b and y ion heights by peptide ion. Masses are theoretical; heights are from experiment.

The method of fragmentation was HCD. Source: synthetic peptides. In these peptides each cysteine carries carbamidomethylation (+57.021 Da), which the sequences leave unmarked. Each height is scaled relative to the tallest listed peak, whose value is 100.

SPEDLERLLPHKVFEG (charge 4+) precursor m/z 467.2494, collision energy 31
185.092	40	b2
205.082	13	y2
352.150	13	y3
399.236	9	y10+++
407.216	55	y7++
414.198	14	b7++
429.162	10	b4
470.740	13	b8++
479.945	18	y12+++
505.616	8	b13+++
518.288	22	y13+++
527.282	8	b9++
561.302	57	y14+++
579.314	32	y5
593.653	100	y15+++
644.338	8	b11++
662.872	8	y11++
716.373	18	y6
719.414	15	y12++
776.928	29	y13++
813.425	52	y7
841.449	21	y14++
1053.557	9	b9

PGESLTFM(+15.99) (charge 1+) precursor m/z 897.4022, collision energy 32
155.081	17	b2
166.053	42	y1
284.124	100	b3
313.122	47	y2
371.156	76	b4
414.169	21	y3
484.240	35	b5
527.253	8	y4
585.288	25	b6
732.356	25	b7

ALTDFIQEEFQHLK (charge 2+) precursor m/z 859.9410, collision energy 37
147.113	18	y1
185.128	100	b2
260.197	30	y2
286.176	17	b3
397.256	84	y3
401.203	27	b4
525.314	21	y4
529.767	2	y8++
548.271	23	b5
661.356	3	b6
672.383	35	y5
801.425	29	y6
930.468	41	y7
1058.526	35	y8
1171.611	33	y9
1318.679	12	y10
1433.706	9	y11
1534.754	7	y12

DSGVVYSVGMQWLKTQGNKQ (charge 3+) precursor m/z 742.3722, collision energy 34
147.076	40	y1
195.111	3	y3++
203.066	21	b2
260.088	100	b3
275.171	19	y2
359.156	90	b4
389.214	3	y3
446.236	13	y4
458.225	21	b5
551.804	3	y9++
574.294	11	y5
675.342	27	y6
681.353	6	y11++
709.864	29	y12++
759.398	16	y13++
802.914	30	y14++
803.437	52	y7
884.446	40	y15++
916.521	25	y8
933.980	27	y16++
1102.600	29	y9
1230.659	13	y10
1361.699	6	y11
1418.721	25	y12
1604.821	5	y14

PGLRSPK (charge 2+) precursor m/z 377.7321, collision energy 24
147.113	16	y1
155.081	20	b2
244.166	12	y2
256.153	5	b5++
304.679	7	b6++
329.206	7	y6++
487.299	7	y4
511.299	14	b5
600.383	16	y5
657.404	100	y6